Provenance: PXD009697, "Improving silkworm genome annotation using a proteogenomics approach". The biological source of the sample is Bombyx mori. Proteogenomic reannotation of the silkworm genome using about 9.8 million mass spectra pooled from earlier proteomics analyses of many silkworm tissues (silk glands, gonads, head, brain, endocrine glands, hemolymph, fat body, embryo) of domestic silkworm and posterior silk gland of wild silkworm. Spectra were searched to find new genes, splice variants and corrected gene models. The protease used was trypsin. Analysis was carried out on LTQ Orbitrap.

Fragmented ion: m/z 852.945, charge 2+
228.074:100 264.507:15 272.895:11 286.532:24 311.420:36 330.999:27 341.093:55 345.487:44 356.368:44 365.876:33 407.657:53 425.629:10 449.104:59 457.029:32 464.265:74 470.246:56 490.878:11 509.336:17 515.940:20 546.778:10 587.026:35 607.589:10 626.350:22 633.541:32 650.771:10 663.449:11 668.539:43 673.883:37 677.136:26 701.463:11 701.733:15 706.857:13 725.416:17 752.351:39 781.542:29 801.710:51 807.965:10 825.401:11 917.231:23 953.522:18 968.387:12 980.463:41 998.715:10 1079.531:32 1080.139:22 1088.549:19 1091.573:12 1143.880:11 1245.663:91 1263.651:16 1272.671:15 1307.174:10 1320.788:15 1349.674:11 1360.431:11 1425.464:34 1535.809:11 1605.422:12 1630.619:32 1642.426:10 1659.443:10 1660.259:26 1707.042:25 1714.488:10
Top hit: N(+0.98)LGGVAIVDLSLDDFR (0.45)
Measured neutral mass: 1703.875 Da
Matched peaks:
y6: 752.351
y8: 980.463
y9: 1079.531
y11: 1263.651
b7: 626.350
b8: 725.416
b10: 953.522